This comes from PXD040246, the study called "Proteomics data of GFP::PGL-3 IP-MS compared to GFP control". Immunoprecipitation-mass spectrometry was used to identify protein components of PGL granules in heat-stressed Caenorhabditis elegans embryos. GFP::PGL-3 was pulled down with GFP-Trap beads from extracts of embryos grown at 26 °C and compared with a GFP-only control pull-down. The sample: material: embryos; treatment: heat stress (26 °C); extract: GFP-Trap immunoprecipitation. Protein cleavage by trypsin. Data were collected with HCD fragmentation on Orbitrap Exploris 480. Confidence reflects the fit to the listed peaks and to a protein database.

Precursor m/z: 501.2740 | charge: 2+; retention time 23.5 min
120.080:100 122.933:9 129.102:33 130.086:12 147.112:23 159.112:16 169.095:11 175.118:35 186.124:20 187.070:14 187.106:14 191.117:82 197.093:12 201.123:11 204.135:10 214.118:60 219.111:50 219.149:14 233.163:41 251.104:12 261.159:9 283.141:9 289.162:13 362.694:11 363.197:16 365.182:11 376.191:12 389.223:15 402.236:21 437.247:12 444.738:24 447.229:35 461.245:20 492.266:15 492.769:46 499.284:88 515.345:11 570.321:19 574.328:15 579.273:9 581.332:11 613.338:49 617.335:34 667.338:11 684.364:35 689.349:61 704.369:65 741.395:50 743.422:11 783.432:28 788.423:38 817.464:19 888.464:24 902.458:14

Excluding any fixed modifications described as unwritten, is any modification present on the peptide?
No.

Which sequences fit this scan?
AFVNAPPTGK
Est. probability: 99%
Not ruled out: none close

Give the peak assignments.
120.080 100 imm F
122.933 9 unknown
129.102 33 y1-H2O
130.086 12 y1-NH3
147.112 23 y1
159.112 16 unknown
169.095 11 unknown
175.118 35 unknown
186.124 20 y2-H2O
187.070 14 unknown
187.106 14 y2-NH3
191.117 82 a2
197.093 12 unknown
201.123 11 unknown
204.135 10 y2
214.118 60 unknown
219.111 50 b2
219.149 14 unknown
233.163 41 unknown
251.104 12 unknown
261.159 9 unknown
283.141 9 int NAP
289.162 13 unknown
362.694 11 unknown
363.197 16 unknown
365.182 11 unknown
376.191 12 unknown
389.223 15 unknown
402.236 21 y4
437.247 12 unknown
444.738 24 unknown
447.229 35 unknown
461.245 20 unknown
492.266 15 parent-H2O^2+
492.769 46 unknown
499.284 88 y5
515.345 11 unknown
570.321 19 y6
574.328 15 unknown
579.273 9 unknown
581.332 11 unknown
613.338 49 unknown
617.335 34 unknown
667.338 11 y7-NH3
684.364 35 y7
689.349 61 unknown
704.369 65 unknown
741.395 50 unknown
743.422 11 unknown
783.432 28 y8
788.423 38 unknown
817.464 19 unknown
888.464 24 unknown
902.458 14 unknown

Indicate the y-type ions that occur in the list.
y1, y2, y4, y5, y6, y7 and y8.